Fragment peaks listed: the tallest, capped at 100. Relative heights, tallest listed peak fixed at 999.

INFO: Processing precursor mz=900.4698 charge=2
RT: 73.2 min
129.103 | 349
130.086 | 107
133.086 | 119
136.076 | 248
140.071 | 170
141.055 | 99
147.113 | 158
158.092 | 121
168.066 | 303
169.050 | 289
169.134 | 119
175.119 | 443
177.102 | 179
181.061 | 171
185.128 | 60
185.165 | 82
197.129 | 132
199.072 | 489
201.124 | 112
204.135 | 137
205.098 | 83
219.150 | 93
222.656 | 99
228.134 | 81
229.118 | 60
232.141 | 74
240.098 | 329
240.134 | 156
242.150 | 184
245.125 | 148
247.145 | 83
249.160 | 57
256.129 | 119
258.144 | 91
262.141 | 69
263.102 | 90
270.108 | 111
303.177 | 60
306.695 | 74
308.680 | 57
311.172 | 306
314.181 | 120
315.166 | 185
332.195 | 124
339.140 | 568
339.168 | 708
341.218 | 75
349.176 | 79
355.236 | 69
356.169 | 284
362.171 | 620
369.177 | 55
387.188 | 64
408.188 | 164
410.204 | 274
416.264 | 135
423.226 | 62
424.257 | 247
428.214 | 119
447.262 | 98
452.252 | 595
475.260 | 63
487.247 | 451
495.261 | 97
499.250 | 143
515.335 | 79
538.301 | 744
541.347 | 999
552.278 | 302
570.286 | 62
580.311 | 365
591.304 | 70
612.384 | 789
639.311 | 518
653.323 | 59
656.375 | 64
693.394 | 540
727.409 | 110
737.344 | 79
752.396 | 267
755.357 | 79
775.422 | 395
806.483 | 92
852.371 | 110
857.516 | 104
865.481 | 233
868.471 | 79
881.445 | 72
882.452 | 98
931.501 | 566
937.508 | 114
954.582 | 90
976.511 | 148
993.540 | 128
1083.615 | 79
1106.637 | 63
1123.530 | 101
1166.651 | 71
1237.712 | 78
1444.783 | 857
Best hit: [Formyl]-NLTAAAM[Oxidation]EGKLDPVIGR
Reliability: 0.85
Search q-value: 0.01
Assignments: 158.092 [y1-NH3], 175.119 [y1], 228.134 [a2], 232.141 [y2], 256.129 [b2], 339.168 [b3-H2O], 410.204 [b4-H2O], 428.214 [b4], 499.250 [b5], 541.347 [y5], 552.278 [b6-H2O], 570.286 [b6], 653.323 [b7-CH4SO], 656.375 [y6], 868.471 [parent-CH4SO++], 954.582 [y9], 1083.615 [y10], 1166.651 [y11-CH4SO]

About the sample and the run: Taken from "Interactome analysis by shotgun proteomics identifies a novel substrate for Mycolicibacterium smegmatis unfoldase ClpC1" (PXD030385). The origin of the sample is Mycolicibacterium smegmatis MC2 155. Sample details: strain: MC2155; treatment: anti-FLAG co-immunoprecipitation. Cleaved with trypsin. Tandem mass spectra were obtained on Q Exactive.